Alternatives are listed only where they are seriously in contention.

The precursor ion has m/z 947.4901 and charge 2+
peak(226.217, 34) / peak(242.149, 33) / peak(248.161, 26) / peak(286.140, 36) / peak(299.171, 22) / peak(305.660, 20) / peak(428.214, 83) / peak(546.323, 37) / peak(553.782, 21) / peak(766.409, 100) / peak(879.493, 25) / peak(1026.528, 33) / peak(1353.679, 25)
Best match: [Carbamyl]-VVGELAQQM[Oxidation]IGYNLATK [fairly high, 85%]
Elemental formula: C82H136N22O27S; Error: -0.5 ppm; Share of listed intensity explained: 85%; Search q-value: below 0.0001; Protein match: Succinate--CoA ligase [GDP-forming] subunit beta, mitochondrial (Suclg2, Q9Z2I8); Location: 113-129; Taxon: Mus musculus; Neutral mass: 1892.966 Da; Residues the ladder does not order: V1-V2, A6-Q8, G11-Y12, N13-A15, T16-K17
Labelled peaks: b2 at 242.149 | y2 at 248.161 | int VGE at 286.140 | b3 at 299.171 | b4 at 428.214 | y5 at 546.323 | y7 at 766.409 | y8 at 879.493 | y9 at 1026.528 | y12 at 1353.679

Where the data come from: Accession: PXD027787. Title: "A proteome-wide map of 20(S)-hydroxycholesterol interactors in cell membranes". Species of origin: Mus musculus. Biotinylated probe pulldowns from NIH3T3 cell lysates; on-bead reduction, alkylation and trypsin digestion; C18 stage-tip desalting; TMT6/TMT10 labelling or label-free; Orbitrap Eclipse with real-time search and Q Exactive HF. Digestion of the proteins employed trypsin. The peptide ions were fragmented by HCD.